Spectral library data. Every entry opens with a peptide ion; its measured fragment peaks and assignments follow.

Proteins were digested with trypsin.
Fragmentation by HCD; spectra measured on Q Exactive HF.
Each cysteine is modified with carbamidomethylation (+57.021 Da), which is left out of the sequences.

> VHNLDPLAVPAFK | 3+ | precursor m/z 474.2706
120.08 37 immonium F
128.11 4
129.10 30 y1-H2O+
130.09 12 y1-NH3+
136.08 18
141.10 7
143.12 24
147.11 22 y1+
155.12 3
159.09 5
166.06 4
169.10 16
171.11 6
173.13 100
175.12 9
183.15 9
185.09 4
185.16 10
197.13 4
201.12 19
204.14 4
207.11 4
211.14 3
213.16 2
215.14 8
220.11 3
226.16 5
228.14 2
228.62 4
235.11 2
237.14 14 b2+
243.14 4
244.17 33
277.15 2 y2-NH3+
282.18 2 internal-PLA
283.14 2
294.18 13 y2+
316.17 6 internal-PAF
317.22 3
351.18 5 b3+
357.25 3
359.24 3
365.22 4 y3+
392.18 8
446.24 6 b4-H2O+
462.27 32 y4+
464.27 3 b4+
480.21 2
534.22 2
545.30 7
561.35 2 y5+
562.28 2
579.29 15 b5+
582.30 3
631.27 2
632.38 9 y6+
635.34 3
676.35 4 b6+
692.38 2
706.40 2
745.47 2 y7+
748.42 12
779.41 7
850.44 4
Estimated confidence: 0.99

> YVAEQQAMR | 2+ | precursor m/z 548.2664
120.08 6
127.09 1
129.07 2
129.10 17
130.09 5
136.08 100 immonium Y
143.12 2 internal-VA-CO
147.11 6
155.08 2
157.10 1
157.13 3
158.09 2 y1-NH3+
159.08 2
171.11 2 internal-VA
173.09 4 internal-AE-CO
173.13 1
175.12 13 y1+
183.11 2
185.13 2
185.16 3
186.12 1
190.12 2
197.13 2
200.14 2
201.09 4 internal-AE
201.12 3
218.15 2
233.09 1
235.08 1
235.14 71 a2+
240.10 2
248.16 2
250.12 4
257.12 2 internal-QQ
263.14 17 b2+
289.13 1 y2-NH3+
306.16 4 y2+
311.13 1 internal-AEQ-H2O
329.15 2 internal-AEQ
329.19 2
334.18 3 b3+
377.20 4 y3+
457.20 1
488.23 1 y4-NH3+
501.28 1
505.26 6 y4+
528.24 2
591.29 1
616.29 4 y5-NH3+
633.31 15 y5+
744.35 2 y6-H2O+
745.34 1
752.41 1
753.41 3
762.36 13 y6+
815.38 2 y7-H2O+
816.37 3 y7-NH3+
817.40 2
833.39 71 y7+
843.46 1
865.41 2
911.41 2
932.46 7 y8+
982.44 2
Estimated confidence: 0.99